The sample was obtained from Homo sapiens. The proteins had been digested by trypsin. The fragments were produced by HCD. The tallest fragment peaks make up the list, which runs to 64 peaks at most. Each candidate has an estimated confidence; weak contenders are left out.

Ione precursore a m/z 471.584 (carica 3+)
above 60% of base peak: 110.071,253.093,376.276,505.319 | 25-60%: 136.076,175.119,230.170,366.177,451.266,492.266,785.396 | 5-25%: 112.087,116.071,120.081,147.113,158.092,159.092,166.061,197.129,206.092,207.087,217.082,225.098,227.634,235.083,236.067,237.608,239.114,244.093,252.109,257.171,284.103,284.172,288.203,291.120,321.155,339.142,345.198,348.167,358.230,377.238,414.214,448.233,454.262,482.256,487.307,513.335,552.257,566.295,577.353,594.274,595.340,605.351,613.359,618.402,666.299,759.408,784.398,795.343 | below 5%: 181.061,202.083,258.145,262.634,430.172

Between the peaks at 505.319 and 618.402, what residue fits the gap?
The two peaks differ by 113.083; this matches leucine or isoleucine (L/I), residue mass 113.084.

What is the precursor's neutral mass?
1411.730 Da, calculated as (m/z − 1.00728) × 3.

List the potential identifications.
DHLWNELEK[TMT6plex], probability 0.99

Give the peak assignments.
376.28 y(1) | 505.32 y(2) | 618.40 y(3) | 253.09 b(2) | 366.18 b(3) | 552.26 b(4) | 666.30 b(5) | 795.34 b(6) | 487.31 y(2)-H2O | 235.08 b(2)-H2O | 348.17 b(3)-H2O | 225.10 a(2) | 244.09 int(NE) | 414.21 int(LWN) | 430.17 int(WNE) | 110.07 imm(H) | 159.09 imm(W) | 230.17 tag ion